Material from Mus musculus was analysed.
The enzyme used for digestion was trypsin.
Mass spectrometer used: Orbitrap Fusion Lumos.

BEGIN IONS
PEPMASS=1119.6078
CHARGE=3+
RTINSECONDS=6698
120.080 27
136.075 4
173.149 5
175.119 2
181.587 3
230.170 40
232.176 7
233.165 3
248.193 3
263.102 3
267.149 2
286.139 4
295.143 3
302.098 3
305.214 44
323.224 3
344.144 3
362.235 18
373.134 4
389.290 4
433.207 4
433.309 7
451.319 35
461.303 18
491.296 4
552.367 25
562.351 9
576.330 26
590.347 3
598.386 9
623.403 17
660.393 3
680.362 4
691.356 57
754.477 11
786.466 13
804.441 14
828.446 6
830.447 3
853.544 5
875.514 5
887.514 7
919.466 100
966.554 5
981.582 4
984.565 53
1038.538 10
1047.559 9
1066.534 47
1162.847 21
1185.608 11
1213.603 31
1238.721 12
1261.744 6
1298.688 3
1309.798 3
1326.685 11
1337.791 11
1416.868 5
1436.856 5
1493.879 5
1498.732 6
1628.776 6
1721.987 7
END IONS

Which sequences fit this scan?
1. [TMTpro]-GVDDLDFFIGDEAIEK[TMTpro]PTYATK[TMTpro]: 99%

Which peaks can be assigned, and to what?
451.319 is y1 | 552.367 is y2 | 623.403 is y3 | 786.466 is y4 | 887.514 is y5 | 984.565 is y6 | 1416.868 is y7 | 362.235 is b1 | 461.303 is b2 | 576.330 is b3 | 691.356 is b4 | 804.441 is b5 | 919.466 is b6 | 1066.534 is b7 | 1213.603 is b8 | 1326.685 is b9 | 1498.732 is b11 | 966.554 is y6-H2O | 433.309 is a2 | 1038.538 is a7 | 1185.608 is a8 | 1298.688 is a9 | 263.102 is int. DF | 267.149 is int. FF-CO | 286.139 is int. IGD | 295.143 is int. FF | 302.098 is int. GDE | 344.144 is int. DDL | 373.134 is int. GDEA | 433.207 is int. FIGD | 562.351 is int. EK[TMTpro] | 120.080 is immonium F | 136.075 is immonium Y | 305.214 is tag ion

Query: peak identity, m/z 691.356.
The peak at m/z 691.356 belongs to b4, i.e. the first 4 residues (GVDD), charge 1+.

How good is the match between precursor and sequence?
The m/z calculates to 1119.6076, so the error is +0.2 ppm.